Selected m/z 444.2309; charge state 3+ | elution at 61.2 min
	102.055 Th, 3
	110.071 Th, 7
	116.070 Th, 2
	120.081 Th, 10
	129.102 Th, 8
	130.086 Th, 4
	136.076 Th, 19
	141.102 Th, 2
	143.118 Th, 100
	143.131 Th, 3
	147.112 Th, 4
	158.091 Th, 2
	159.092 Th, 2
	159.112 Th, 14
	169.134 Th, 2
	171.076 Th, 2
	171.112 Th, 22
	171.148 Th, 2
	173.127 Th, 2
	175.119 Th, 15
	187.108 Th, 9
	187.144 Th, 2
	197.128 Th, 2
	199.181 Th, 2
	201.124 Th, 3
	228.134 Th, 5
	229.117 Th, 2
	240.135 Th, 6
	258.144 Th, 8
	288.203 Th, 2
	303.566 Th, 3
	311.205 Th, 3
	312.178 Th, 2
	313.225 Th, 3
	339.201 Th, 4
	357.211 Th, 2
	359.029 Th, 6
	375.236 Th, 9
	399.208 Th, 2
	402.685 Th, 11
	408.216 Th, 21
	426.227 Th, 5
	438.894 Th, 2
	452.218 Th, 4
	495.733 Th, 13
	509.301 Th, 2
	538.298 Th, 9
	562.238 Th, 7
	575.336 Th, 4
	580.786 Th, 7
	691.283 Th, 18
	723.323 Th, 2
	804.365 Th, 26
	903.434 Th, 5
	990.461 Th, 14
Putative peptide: GIGISVLEM(diox)SHR
ID confidence: very likely
Could also be: -
Calculated mass: 1329.6711 Da; Matched intensity: 69%; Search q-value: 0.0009; Taxon: Bos taurus; Precursor neutral mass: 1329.671 Da; Order taken from the database: G1-I2
Ions assigned:
E immonium: 102.055
H immonium: 110.071
a2+: 143.118
y1-NH3+: 158.091
internal SV-CO: 159.112
b2+: 171.112
internal IS-CO: 173.127
y1+: 175.119
internal SV: 187.108
internal IS: 201.124
b3+: 228.134
internal GIS-H2O: 240.135
internal GIS: 258.144
y2+: 312.178
internal GISV: 357.211
y3+: 399.208
y6++: 402.685
y7++: 452.218
y8++: 495.733
b6-H2O+: 509.301
y4+: 562.238
y10++: 580.786
y5+: 691.283
y6+: 804.365
y7+: 903.434
y8+: 990.461

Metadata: The biological source of the sample is Bos taurus. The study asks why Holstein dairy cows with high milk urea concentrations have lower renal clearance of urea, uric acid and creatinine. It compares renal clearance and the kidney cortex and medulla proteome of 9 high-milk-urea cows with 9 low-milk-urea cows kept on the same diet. Conditions of this sample: strain: German Holstein; material: kidney cortex and medulla; medium: total mixed ration, 15% crude protein. Digestion enzyme: trypsin. Data were collected on Q Exactive HF.